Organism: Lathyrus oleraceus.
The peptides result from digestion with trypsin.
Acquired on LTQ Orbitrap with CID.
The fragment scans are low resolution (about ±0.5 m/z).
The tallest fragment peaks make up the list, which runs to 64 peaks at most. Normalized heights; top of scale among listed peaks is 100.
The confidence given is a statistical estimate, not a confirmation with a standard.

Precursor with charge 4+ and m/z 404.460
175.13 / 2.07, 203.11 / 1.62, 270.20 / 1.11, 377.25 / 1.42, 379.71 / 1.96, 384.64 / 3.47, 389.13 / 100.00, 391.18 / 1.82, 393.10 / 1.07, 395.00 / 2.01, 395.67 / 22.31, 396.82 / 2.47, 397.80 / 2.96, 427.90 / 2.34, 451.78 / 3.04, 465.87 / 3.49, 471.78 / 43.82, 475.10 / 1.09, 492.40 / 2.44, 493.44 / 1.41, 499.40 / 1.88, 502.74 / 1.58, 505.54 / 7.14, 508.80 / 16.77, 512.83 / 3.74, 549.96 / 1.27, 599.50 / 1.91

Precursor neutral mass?
Neutral mass = 4 × (m/z − 1.00728) = 1613.811 Da.

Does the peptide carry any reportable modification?
No modifications to list.

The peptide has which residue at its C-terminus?
R = arginine.

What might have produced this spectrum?
1. TTSKVDETVDRAHR, 0.99

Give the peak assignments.
471.78 = y12 3+; 505.54 = y13 3+; 492.40 = y8 2+; 427.90 = y7 2+

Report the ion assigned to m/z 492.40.
That's y8 2+ at m/z 492.40, in other words the last 8 residues (ETVDRAHR), charge 2+.

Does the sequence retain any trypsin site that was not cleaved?
The peptide has 2, after K4 and R11.